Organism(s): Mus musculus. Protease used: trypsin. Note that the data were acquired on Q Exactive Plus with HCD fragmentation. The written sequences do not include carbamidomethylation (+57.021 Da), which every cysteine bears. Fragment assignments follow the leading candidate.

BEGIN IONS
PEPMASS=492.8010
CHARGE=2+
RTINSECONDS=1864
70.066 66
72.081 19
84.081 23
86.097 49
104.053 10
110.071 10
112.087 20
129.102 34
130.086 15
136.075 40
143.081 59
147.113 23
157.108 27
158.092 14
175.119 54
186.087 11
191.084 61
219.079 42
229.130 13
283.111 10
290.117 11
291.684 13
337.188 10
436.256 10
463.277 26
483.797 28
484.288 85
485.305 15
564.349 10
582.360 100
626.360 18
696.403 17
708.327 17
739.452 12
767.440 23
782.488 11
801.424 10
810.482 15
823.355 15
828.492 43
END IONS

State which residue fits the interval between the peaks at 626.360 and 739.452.
Observed difference: 113.092. Matching residue: leucine or isoleucine (L/I). Residue mass: 113.084.

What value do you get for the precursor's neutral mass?
Applying (m/z − 1.00728) × 2 yields 983.587 Da.

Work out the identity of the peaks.
175.119 is y1, 828.492 is y8, 626.360 is b6, 739.452 is b7, 810.482 is b8, 157.108 is y1-H2O, 158.092 is y1-NH3, 229.130 is y2-NH3, 782.488 is a8, 483.797 is prec-H2O++, 484.288 is prec-NH3++, 70.066 is immonium P, 86.097 is immonium L/I, 112.087 is immonium R-NH3

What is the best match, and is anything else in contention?
RPSATLIAR - 0.99
Further peaks fit a co-eluting peptide: SMANPPAAVK/2 at m/z 493.26, with 147.113 is y1, 219.079 is b2, 290.117 is b3, 485.305 is y5, 582.360 is y6, 696.403 is y7, 767.440 is y8